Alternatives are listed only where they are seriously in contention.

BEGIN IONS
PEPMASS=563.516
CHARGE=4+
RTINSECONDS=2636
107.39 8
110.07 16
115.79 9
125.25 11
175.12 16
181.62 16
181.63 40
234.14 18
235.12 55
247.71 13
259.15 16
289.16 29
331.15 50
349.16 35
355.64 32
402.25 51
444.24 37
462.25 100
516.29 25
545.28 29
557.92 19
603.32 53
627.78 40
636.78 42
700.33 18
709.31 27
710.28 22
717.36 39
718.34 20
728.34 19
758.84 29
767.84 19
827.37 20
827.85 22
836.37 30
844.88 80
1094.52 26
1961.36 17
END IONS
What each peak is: {"175.12": "y1", "289.16": "y2", "402.25": "y3", "516.29": "y4", "603.32": "y5", "1094.52": "y9", "844.88": "y15(2+)", "235.12": "b2", "349.16": "b3", "462.25": "b4", "717.36": "b7", "636.78": "b12(2+)", "767.84": "b14(2+)", "836.37": "y15-17(2+)", "331.15": "b3-18", "444.24": "b4-18", "545.28": "b5-18", "700.33": "b7-17", "627.78": "b12-18(2+)", "709.31": "b13-18(2+)", "758.84": "b14-18(2+)", "110.07": "H immonium"}
Interpretation: HPNITPGTDSHDYVNSNLNR
Probability correct: 99%
Mods: none; Explained intensity: 74%; Neutral mass: 2250.035 Da; Order not shown by the fragments: H1-P2, P6-G7, T8-H11, Y13-V14

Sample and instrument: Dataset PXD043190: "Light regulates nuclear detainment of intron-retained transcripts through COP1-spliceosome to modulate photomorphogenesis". Sample organism: Arabidopsis thaliana. Conditions of this sample: genotype: DCS2 overexpression (YFP tag); treatment: immunoprecipitation bait DCS2 (YFP tag). The proteins were cleaved with trypsin. The instrument was Orbitrap Fusion, and the fragmentation method was HCD.